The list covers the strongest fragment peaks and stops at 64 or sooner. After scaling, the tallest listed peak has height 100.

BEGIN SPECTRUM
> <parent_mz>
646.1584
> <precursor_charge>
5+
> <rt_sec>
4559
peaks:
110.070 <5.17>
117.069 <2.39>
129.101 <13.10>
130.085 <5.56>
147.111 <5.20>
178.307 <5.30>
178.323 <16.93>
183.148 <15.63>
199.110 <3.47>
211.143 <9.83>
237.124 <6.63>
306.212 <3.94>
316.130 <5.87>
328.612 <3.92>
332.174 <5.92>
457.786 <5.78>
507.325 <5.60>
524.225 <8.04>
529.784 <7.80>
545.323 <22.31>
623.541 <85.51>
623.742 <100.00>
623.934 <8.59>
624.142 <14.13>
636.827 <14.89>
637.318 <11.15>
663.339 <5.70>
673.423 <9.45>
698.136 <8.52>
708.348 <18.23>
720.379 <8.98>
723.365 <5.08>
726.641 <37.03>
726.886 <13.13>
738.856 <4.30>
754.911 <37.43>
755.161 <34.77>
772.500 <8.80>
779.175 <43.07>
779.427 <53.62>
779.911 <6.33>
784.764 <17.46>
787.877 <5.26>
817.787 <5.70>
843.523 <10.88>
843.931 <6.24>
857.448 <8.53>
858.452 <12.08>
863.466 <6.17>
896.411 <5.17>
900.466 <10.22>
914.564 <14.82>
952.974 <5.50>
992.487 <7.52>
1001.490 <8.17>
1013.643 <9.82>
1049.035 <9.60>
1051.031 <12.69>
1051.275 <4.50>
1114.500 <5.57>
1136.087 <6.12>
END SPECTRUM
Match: LPIDSLHVDLDRAPEQLDSVVAAVKPTSLK, fairly high
Theoretical neutral mass: 3225.7609 Da
Mass error: -1.6 ppm
Share of listed intensity explained: 44%
Backbone bonds with an ion: 13 of 29
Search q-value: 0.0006
Measured neutral mass: 3225.756 Da
Fragment ions:
- 147.111: y1
- 545.323: y5
- 673.423: y6
- 772.500: y7
- 843.523: y8
- 914.564: y9
- 457.786: y9(2+)
- 1013.643: y10
- 507.325: y10(2+)
- 784.764: y22(3+)
- 817.787: y23(3+)
- 863.466: y24(3+)
- 623.541: y29(5+)
- 211.143: b2
- 900.466: b16(2+)
- 129.101: y1-H2O
- 130.085: y1-NH3
- 306.212: b3-H2O
- 1049.035: b19-H2O(2+)
- 183.148: a2
- 110.070: immonium H
- 623.742: y29(5+)+i

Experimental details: The study covers Yarrowia lipolytica and Rhodotorula toruloides. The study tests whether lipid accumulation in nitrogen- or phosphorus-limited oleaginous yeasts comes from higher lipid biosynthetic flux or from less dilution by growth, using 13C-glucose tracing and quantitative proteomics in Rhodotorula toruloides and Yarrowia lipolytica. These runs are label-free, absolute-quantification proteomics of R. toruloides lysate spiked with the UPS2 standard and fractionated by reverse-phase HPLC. Conditions of this sample: strain: IFO0880; material: cells; method: label-free data-dependent acquisition, Orbitrap Fusion Lumos. Enzyme: trypsin. The fragmentation method was HCD.